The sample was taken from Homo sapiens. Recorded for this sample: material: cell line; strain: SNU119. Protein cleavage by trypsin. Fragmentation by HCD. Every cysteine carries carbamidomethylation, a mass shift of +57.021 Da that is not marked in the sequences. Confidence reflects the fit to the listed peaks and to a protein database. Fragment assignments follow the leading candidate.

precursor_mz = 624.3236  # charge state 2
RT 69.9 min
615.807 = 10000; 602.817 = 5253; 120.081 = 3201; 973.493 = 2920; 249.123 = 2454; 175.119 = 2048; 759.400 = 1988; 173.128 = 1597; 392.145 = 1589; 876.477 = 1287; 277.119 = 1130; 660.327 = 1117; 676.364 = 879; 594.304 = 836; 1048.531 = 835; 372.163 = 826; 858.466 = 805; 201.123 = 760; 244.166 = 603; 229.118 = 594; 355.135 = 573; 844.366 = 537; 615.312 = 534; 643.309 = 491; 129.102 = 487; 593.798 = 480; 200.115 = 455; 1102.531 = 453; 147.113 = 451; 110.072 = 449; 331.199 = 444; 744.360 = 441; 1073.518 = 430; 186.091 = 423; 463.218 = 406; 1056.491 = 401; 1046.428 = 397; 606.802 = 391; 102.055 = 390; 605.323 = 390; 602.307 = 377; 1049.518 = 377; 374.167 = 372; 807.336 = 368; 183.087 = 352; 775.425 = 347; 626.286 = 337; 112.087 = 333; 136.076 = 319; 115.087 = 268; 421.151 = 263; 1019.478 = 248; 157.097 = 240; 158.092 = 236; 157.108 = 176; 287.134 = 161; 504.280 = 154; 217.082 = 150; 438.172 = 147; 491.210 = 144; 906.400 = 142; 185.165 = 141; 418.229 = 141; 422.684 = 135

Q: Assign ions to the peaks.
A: 175.119 y1 +R | 504.280 y4 +LSE | 605.323 y5 +T | 676.364 y6 +A | 775.425 y7 +V | 876.477 y8 +T | 1048.531 y10 +GD | 200.115 b1 +[+43.0058]-R | 372.163 b3 +GD | 643.309 b6 +TVA | 744.360 b7 +T | 1073.518 b10 +LSE | 157.108 y1-H2O | 158.092 y1-NH3 | 287.134 y2-NH3 | 374.167 y3-NH3 | 858.466 y8-H2O | 973.493 y9-H2O | 355.135 b3-NH3 | 626.286 b6-NH3 | 1056.491 b10-NH3 | 615.312 parent-H2O^2 | 615.807 parent-NH3^2 | 173.128 int(TV-CO) | 201.123 int(TV) | 217.082 int(DT) | 102.055 imm. E | 112.087 imm. R-NH3

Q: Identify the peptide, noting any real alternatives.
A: [+43.0058]-RGDTVATLSER, probability 0.99

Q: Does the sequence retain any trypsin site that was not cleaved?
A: 1, namely after R1.

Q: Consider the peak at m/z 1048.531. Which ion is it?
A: m/z 1048.531 is assigned as y10, that is, the last 10 residues (GDTVATLSER), charge 1+.

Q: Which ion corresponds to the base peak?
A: m/z 615.807 is due to parent-NH3^2, that is, the whole peptide after loss of ammonia.

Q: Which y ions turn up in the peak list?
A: y1, y4, y5, y6, y7, y8 and y10.